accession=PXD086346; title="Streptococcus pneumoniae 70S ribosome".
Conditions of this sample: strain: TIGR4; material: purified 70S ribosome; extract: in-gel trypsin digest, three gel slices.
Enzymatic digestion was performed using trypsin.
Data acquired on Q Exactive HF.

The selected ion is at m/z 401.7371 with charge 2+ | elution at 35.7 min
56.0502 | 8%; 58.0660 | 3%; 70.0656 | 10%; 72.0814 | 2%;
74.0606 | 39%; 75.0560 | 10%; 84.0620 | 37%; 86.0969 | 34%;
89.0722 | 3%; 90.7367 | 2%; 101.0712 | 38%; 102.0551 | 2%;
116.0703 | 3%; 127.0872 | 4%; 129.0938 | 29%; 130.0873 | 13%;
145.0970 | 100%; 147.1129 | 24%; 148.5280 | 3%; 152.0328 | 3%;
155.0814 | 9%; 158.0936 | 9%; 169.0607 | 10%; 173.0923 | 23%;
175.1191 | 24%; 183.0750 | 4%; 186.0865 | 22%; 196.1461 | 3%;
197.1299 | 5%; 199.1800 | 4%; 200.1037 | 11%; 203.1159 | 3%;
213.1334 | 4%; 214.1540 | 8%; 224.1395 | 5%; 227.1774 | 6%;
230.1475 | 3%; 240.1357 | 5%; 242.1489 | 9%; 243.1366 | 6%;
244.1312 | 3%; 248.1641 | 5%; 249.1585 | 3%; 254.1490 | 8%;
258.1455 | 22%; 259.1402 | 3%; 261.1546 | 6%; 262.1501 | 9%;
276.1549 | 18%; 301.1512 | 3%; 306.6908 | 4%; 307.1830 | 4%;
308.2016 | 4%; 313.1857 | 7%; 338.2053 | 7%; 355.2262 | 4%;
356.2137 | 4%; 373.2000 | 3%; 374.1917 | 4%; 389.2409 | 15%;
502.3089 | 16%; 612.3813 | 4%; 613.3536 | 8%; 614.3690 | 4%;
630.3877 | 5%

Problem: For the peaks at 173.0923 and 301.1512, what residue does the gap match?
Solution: The separation is 128.0589, consistent with glutamine (Q) at residue mass 128.0586.

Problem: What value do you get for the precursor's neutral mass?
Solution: 801.460 Da, found by subtracting 1.00728 from the m/z and multiplying the difference by 2.

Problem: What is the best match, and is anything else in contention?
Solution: {"TAQLLEK": "95%"}

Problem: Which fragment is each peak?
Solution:
a1	74.0606
imm. L/I	86.0969
imm. Q	101.0712
imm. E	102.0551
y1-NH3	130.0873
a2	145.0970
y1	147.1129
b2-H2O	155.0814
b2	173.0923
internal LL-CO	199.1800
internal AQ	200.1037
internal QL-CO	214.1540
internal LL	227.1774
internal QL	242.1489
internal LE	243.1366
y2-H2O	258.1455
y2	276.1549
b3	301.1512
y5-H2O²⁺	306.6908
y5-NH3²⁺	307.1830
internal AQL	313.1857
y3	389.2409
y5-NH3	613.3536
y5	630.3877